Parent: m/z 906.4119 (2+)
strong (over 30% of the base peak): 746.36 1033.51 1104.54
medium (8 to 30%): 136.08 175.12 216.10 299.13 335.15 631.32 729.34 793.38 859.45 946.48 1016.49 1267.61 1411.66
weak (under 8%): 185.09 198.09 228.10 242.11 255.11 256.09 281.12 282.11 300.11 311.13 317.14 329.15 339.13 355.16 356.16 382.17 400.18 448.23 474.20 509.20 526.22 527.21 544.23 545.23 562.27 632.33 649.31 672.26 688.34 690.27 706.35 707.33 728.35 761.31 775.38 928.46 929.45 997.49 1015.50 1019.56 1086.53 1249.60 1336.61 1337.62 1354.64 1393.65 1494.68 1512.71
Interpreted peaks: -
Possible sequences: no reliable match
Observed mass: 1810.809 Da

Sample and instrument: Source species: Arabidopsis thaliana. Experimental condition: material: immunoprecipitated protein; extract: immunoprecipitation, tryptic digest. The digesting enzyme was trypsin. The instrument in this experiment was Q Exactive HF; ions were fragmented by HCD.